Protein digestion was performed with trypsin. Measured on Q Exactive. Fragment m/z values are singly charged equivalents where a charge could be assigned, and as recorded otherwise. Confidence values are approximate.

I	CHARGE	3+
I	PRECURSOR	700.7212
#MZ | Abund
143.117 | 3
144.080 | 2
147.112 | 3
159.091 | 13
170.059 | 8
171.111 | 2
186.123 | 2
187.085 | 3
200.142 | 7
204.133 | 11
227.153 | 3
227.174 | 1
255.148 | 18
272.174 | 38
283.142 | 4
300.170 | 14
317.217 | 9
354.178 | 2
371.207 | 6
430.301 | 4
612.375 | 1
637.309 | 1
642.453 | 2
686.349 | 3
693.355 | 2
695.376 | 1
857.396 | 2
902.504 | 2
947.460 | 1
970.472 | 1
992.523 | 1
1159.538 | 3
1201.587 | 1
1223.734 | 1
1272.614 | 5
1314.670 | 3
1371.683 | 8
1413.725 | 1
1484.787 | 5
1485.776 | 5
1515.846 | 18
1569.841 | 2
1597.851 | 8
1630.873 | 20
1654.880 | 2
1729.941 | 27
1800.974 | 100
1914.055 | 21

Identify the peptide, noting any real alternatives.
- WLAVDYENVRPDIVLLGK 99%

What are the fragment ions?
1800.974  y16
272.174  a2
1729.941  y15
1914.055  y17
1630.873  y14
1515.846  y13
300.170  b2
159.091  immonium W
204.133  y2
317.217  y3
371.207  b3
430.301  y4
143.117  int(AV-CO)
147.112  y1
171.111  int(AV)
186.123  y2-H2O
642.453  y6
612.375  y11^2+
1223.734  y11
227.174  int(LL)

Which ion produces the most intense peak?
The identity of the m/z 1800.974 peak is y16: the last 16 residues (AVDYENVRPDIVLLGK), charge 1+.

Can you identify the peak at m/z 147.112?
At m/z 147.112 the ion is y1, which denotes the last residue (K), charge 1+.